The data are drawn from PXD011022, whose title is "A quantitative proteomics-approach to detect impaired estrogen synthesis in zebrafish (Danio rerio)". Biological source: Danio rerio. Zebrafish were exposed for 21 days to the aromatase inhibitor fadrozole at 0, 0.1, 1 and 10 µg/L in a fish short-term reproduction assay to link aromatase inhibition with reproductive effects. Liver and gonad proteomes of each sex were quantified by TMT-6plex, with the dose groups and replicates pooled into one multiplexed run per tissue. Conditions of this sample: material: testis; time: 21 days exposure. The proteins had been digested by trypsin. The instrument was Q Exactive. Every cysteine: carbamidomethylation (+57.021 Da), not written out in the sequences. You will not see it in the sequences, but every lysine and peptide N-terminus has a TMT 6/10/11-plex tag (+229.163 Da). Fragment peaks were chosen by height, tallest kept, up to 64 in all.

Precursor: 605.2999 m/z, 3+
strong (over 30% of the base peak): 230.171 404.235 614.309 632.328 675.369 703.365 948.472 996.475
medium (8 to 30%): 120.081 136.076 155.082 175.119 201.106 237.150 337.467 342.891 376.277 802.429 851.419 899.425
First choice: SSPMAVPGPM[Oxidation]GPMGPR
Probability correct: 60%
Also possible: SSPMAVP[Oxidation]GPMGPMGPR - 25%
Species: Danio rerio
Measured neutral mass: 1812.878 Da
Interpreted peaks (first sequence):
m/z 155.082: int PG
m/z 175.119: y1
m/z 230.171: intact tag
m/z 404.235: b2
m/z 614.309: y6
m/z 632.328: b4
m/z 675.369: a5
m/z 703.365: b5
m/z 802.429: b6
m/z 851.419: y9-CH4SO
m/z 948.472: y10-CH4SO